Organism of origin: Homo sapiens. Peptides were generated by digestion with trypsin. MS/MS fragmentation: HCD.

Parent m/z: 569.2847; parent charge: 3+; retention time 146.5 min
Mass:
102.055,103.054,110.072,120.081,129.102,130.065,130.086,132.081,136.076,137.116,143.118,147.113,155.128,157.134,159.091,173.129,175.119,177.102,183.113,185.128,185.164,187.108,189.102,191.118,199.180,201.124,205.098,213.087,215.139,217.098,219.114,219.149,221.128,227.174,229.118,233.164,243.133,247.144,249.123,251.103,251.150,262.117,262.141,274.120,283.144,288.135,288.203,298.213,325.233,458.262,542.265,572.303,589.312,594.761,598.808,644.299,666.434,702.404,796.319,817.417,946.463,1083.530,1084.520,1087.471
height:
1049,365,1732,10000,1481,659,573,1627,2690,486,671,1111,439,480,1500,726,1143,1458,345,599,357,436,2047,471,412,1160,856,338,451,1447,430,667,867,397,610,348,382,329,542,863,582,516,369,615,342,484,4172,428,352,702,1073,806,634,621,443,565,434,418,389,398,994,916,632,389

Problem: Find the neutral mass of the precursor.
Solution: The calculation (m/z − 1.00728) × 3 returns 1704.832 Da.

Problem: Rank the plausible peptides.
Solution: FNTFIHEDIWN(+0.98)IR - confident

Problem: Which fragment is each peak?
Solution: 175.119: y1, 288.203: y2, 589.312: y4, 702.404: y5, 817.417: y6, 946.463: y7, 1083.530: y8, 542.265: y8^2, 598.808: y9^2, 262.117: b2, 201.124: internal DI-28, 221.128: internal TF-28, 229.118: internal DI, 249.123: internal TF, 251.150: internal IH, 102.055: immonium E, 110.072: immonium H, 120.081: immonium F, 159.091: immonium W

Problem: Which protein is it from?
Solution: Ribonuclease 4 (RNASE4, P34096), residues 70 to 82.

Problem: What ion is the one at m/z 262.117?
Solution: m/z 262.117: b2, the first 2 residues (FN), charge 1+.